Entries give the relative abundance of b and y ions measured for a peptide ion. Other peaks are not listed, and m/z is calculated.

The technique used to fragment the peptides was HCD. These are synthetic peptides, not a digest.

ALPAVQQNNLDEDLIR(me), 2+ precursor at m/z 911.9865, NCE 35
185.128 12 b2
189.135 67 y1
282.181 32 b3
302.219 14 y2
353.218 31 b4
415.303 76 y3
452.287 7 b5
530.330 27 y4
659.372 81 y5
774.399 74 y6
819.926 23 y14 2+
887.483 43 y7
1001.526 54 y8
1115.569 100 y9
1243.628 75 y10
1371.686 73 y11
1470.755 31 y12
1541.792 13 y13
1638.845 11 y14

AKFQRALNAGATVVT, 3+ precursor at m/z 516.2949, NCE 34
120.066 100 y1
200.139 15 b2
219.134 29 y2
347.208 3 b3
408.248 2 b7 2+
465.269 10 b8 2+
500.788 15 b9 2+
529.299 28 b10 2+
564.817 40 b11 2+
615.341 31 b12 2+
631.367 3 b5
664.875 5 b13 2+
702.405 3 b6
815.489 5 b7
929.532 7 b8
1000.569 3 b9
1057.590 3 b10
1128.627 5 b11
1229.675 4 b12
1328.743 1 b13

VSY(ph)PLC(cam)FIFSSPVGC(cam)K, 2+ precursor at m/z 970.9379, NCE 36
147.113 7 y1
187.108 8 b2
307.143 18 y2
364.165 59 y3
430.137 21 b3
463.233 7 y4
527.190 7 b4
560.286 100 y5
640.274 6 b5
647.318 36 y6
734.350 38 y7
756.373 1 y13 2+
881.419 56 y8
994.503 24 y9
1141.571 21 y10
1301.602 17 y11
1414.686 5 y12
1511.739 7 y13

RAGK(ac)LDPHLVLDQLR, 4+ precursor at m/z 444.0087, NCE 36
175.119 63 y1
228.140 5 b4 2+
285.167 16 b3
288.203 28 y2
342.195 7 b6 2+
416.262 47 y3
455.272 51 b4
459.251 93 b8 2+
515.793 23 b9 2+
531.289 41 y4
545.822 6 y9 2+
568.357 7 b5
644.373 17 y5
683.383 100 b6
743.441 17 y6
780.436 18 b7
856.525 36 y7

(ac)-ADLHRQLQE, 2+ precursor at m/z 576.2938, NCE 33
148.060 16 y1
229.082 29 b2
276.119 20 y2
318.167 3 b5 2+
342.166 5 b3
382.196 100 b6 2+
405.714 43 y6 2+
438.738 54 b7 2+
462.257 29 y7 2+
479.225 15 b4
502.767 68 b8 2+
519.770 18 y8 2+
635.326 28 b5
673.363 70 y5
763.385 36 b6
810.422 89 y6
876.469 47 b7
923.506 11 y7
1004.527 5 b8
1038.533 9 y8

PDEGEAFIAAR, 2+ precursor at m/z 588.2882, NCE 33
175.119 14 y1
213.087 67 b2
246.156 8 y2
317.193 19 y3
342.130 29 b3
399.151 10 b4
430.277 18 y4
528.194 10 b5
577.346 33 y5
648.383 59 y6
834.447 69 y8
963.489 83 y9
1078.516 100 y10

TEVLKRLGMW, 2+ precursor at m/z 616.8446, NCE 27
205.097 29 y1
231.098 93 b2
330.166 50 b3
336.138 7 y2
443.250 14 b4
452.265 14 y7 2+
501.799 100 y8 2+
514.800 21 b9 2+
566.321 21 y9 2+
662.344 36 y5
727.446 14 b6
790.439 57 y6
897.552 7 b8
903.523 71 y7
1002.592 50 y8
1028.592 14 b9

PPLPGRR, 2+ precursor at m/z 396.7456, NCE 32
175.119 82 y1
195.113 15 b2
243.151 34 y4 2+
299.693 8 y5 2+
308.197 7 b3
348.219 100 y6 2+
388.242 27 y3
485.294 56 y4
598.378 14 y5
618.372 8 b6
695.431 42 y6

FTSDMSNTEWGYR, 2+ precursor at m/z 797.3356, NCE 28
175.119 25 y1
249.123 46 b2
336.155 3 b3
338.182 7 y2
395.204 48 y3
451.182 28 b4
581.283 43 y4
710.326 24 y5
811.373 29 y6
925.416 42 y7
1012.448 100 y8
1143.489 40 y9
1258.516 25 y10
1345.548 67 y11

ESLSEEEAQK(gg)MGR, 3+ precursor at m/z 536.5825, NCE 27
175.119 7 y1
217.082 31 b2
232.140 32 y2
303.163 14 y4 2+
330.166 5 b3
363.181 52 y3
367.192 8 y5 2+
402.711 20 y6 2+
467.232 8 y7 2+
531.753 28 y8 2+
596.275 29 y9 2+
605.319 48 y4
639.791 100 y10 2+
675.283 2 b6
696.333 22 y11 2+
733.377 34 y5
739.849 5 y12 2+
804.414 31 y6
933.457 21 y7
1062.500 11 y8

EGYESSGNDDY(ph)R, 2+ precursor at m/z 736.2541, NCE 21
175.119 3 y1
187.071 2 b2
350.135 16 b3
418.149 28 y2
479.177 26 b4
497.169 6 y8 2+
533.176 14 y3
561.690 21 y9 2+
566.209 9 b5
643.222 25 y10 2+
648.203 20 y4
653.241 6 b6
671.733 8 y11 2+
762.245 14 y5
819.267 65 y6
906.299 65 y7
939.333 6 b9
993.331 100 y8
1054.360 13 b10
1122.374 25 y9

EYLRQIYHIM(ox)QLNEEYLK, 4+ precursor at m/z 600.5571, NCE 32
147.113 30 y1
260.197 24 y2
293.113 6 b2
398.198 1 y6 2+
423.260 35 y3
552.303 42 y4
562.298 2 b4
608.827 10 b9 2+
665.344 7 y15 3+
681.345 47 y5
682.345 100 b10 2+
703.038 9 y16 3+
746.374 60 b11 2+
795.388 80 y6
802.916 6 b12 2+
803.441 12 b6
859.938 7 b13 2+
908.472 6 y7
966.504 7 b7
1103.563 2 b8
1183.566 1 y9
1216.647 1 b9

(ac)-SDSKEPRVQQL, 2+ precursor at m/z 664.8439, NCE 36
132.102 3 y1
245.077 4 b2
260.160 3 y2
332.109 5 b3
421.704 2 b7 2+
460.204 4 b4
499.293 3 y8 2+
535.267 3 b9 2+
542.809 3 y9 2+
589.246 12 b5
599.297 3 b10 2+
600.323 1 y10 2+
643.389 3 y5
740.441 100 y6
842.400 2 b7
869.484 27 y7
941.469 1 b8
997.579 10 y8
1069.527 4 b9
1084.611 4 y9
1199.638 1 y10